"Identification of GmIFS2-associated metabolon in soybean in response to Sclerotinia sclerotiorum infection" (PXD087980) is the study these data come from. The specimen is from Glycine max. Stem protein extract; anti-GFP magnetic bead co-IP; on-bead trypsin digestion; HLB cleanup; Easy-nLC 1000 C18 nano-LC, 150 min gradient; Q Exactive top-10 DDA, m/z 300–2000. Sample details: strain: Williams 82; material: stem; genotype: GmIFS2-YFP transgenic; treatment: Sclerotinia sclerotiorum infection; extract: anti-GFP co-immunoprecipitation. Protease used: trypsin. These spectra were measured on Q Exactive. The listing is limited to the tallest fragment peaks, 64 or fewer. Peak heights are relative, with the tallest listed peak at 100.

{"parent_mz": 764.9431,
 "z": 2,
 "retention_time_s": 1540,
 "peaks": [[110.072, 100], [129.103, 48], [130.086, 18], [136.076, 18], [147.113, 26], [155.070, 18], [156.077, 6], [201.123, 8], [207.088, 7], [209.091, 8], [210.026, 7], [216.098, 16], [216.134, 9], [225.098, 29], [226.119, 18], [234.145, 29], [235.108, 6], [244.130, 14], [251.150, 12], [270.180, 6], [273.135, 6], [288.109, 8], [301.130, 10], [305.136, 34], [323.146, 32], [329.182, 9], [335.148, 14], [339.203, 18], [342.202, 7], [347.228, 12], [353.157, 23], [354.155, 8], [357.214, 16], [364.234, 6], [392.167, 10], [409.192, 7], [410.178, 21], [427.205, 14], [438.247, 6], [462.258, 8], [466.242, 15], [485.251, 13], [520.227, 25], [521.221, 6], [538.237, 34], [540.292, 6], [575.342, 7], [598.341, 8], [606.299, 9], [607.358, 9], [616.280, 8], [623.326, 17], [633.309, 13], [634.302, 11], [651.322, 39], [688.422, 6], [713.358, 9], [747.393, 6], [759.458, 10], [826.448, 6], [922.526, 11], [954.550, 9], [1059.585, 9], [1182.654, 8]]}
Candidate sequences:
#1 DKLLHYALIDLSK, probability 99%
PTMs: none
Monoisotopic mass: 1527.8661 Da
Precursor error: +3.6 ppm
Matched intensity: 44%
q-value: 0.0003
Measured neutral mass: 1527.872 Da
Annotation: y1 at 147.113; y2 at 234.145; y3 at 347.228; y4 at 462.258; y5 at 575.342; y6 at 688.422; y7 at 759.458; y8 at 922.526; y9 at 1059.585; b2 at 244.130; b3 at 357.214; b5 at 607.358; b8 at 954.550; b10 at 1182.654; y1-H2O at 129.103; y1-NH3 at 130.086; b2-H2O at 226.119; b3-H2O at 339.203; a2 at 216.134; int LID at 342.202; int LLH at 364.234; int LHYA at 485.251; immonium H at 110.072; immonium Y at 136.076